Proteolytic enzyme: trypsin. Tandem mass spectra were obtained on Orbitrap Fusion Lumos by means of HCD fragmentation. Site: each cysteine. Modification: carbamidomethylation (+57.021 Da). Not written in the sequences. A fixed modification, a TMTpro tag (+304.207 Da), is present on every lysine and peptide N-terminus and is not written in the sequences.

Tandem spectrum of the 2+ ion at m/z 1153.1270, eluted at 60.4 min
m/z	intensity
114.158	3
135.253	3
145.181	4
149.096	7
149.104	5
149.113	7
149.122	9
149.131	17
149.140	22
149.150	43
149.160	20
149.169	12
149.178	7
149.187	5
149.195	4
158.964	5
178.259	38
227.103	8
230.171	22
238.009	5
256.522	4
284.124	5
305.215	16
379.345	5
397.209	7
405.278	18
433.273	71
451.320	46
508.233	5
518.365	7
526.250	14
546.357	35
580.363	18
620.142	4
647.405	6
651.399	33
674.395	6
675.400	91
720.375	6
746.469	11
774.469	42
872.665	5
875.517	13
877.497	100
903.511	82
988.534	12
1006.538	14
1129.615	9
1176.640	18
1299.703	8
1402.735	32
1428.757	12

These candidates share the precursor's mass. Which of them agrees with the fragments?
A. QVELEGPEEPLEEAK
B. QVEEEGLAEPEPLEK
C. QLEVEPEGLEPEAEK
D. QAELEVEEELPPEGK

The answer is QLEVEPEGLEPEAEK, option C. Ion types: b and y; matched: 6 for A, 3 for B, 15 for C and 2 for D.

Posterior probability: 0.99
Assigned peaks:
- internal EP, 227.103
- internal PEG, 284.124
- cleaved tag, 305.215
- internal PEGL, 397.209
- a1, 405.278
- b1, 433.273
- y1, 451.320
- a2, 518.365
- internal PEGLE, 526.250
- b2, 546.357
- y2, 580.363
- a3, 647.405
- y3, 651.399
- b3, 675.400
- a4, 746.469
- b4, 774.469
- a5, 875.517
- y5, 877.497
- b5, 903.511
- y6-H2O, 988.534
- y6, 1006.538
- b7, 1129.615
- y8, 1176.640
- b9, 1299.703
- y10, 1402.735
- b10, 1428.757